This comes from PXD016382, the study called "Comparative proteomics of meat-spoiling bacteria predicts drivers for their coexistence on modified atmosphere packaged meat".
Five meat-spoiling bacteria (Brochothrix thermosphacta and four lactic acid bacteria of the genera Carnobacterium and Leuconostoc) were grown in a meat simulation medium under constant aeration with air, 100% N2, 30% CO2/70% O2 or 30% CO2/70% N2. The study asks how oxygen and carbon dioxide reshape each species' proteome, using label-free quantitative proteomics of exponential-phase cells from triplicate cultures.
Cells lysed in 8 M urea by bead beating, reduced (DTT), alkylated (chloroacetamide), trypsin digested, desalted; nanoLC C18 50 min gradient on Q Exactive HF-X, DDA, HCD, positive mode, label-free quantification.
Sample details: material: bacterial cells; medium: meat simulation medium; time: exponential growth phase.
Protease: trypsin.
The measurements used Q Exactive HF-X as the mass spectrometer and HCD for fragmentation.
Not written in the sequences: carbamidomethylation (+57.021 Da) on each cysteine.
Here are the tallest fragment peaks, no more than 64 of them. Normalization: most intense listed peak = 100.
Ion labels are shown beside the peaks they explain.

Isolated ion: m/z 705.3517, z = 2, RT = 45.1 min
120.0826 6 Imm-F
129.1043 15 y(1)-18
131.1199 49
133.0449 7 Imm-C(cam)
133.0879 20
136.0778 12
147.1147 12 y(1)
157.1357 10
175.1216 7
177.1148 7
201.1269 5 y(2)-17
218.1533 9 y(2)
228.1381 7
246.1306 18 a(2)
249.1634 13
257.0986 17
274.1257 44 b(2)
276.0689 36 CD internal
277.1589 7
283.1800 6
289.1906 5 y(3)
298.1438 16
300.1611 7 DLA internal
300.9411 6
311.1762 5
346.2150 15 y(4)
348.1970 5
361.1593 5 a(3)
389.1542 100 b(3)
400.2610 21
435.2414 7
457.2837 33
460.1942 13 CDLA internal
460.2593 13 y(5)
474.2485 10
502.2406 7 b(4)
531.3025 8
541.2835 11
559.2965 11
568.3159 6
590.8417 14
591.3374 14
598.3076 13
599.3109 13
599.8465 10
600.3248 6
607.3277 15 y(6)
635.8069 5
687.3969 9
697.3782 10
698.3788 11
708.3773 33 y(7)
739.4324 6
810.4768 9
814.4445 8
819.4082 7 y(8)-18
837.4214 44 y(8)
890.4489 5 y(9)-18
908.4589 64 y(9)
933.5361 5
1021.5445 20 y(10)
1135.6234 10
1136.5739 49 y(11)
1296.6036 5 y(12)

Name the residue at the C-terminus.
K = lysine.

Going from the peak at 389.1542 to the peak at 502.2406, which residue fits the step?
Here the gap is 113.0864, a match for leucine or isoleucine (L/I) with its residue mass of 113.0841.

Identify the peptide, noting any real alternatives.
#1 LCDLAETFNGAAK - 0.99

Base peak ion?
The ion b(3) accounts for m/z 389.1542: the first 3 residues (LCD), charge 1+.

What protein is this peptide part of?
phosphomevalonate kinase (MX635_00800, A0AAW8R9D7, Carnobacterium divergens), residues 301 to 313; number of other genes with the same peptide: 1.

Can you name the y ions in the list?
y1, y2, y3, y4, y5, y6, y7, y8, y9, y10, y11 and y12.